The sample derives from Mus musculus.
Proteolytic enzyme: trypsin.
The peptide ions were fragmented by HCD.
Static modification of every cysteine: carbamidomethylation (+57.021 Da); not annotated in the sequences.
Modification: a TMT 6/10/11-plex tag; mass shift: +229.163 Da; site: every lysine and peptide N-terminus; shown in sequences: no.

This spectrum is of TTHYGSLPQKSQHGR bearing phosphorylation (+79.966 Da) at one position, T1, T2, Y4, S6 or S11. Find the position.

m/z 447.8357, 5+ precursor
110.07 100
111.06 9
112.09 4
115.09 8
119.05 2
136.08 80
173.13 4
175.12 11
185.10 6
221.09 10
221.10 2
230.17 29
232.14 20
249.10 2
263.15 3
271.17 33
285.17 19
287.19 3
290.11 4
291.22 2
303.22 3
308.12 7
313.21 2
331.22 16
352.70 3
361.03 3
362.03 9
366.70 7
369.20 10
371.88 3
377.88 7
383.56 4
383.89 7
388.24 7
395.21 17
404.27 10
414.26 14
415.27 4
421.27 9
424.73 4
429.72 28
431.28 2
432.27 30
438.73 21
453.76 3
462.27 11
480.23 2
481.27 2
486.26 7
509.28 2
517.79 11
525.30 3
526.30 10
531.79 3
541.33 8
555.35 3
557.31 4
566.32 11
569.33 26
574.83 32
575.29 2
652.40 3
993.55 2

S11 bears the modification, and the peptide is TTHYGSLPQKS(+79.97)QHGR. Evidence: b6²⁺ at 438.73 and y7²⁺ at 575.29. Fits S11. Does not fit S6. Ion evidence (b4²⁺ at 366.70, b5²⁺ at 395.21 and b6²⁺ at 438.73) fits S11, not Y4. Take b2 at 432.27, b6²⁺ at 438.73 and b3 at 569.33: this evidence fits S11 and not T2.

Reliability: near certain
Annotation: Imm-H = 110.07; Imm-R-NH3 = 112.09; Imm-Y = 136.08; y1 = 175.12; y3²⁺ = 185.10; int YG = 221.09; tag ion = 230.17; y2 = 232.14; b3²⁺ = 285.17; int YGS-H2O = 290.11; a1 = 303.22; int YGS = 308.12; b1 = 331.22; b4²⁺ = 366.70; y3 = 369.20; b5²⁺ = 395.21; a2 = 404.27; b2-H2O = 414.26; b6-H2O²⁺ = 429.72; b2 = 432.27; b6²⁺ = 438.73; y6-H3PO4²⁺ = 462.27; y4-NH3 = 480.23; b7-H2O²⁺ = 486.26; y7-H3PO4²⁺ = 526.30; a3 = 541.33; b3 = 569.33; y8-H3PO4²⁺ = 574.83; y7²⁺ = 575.29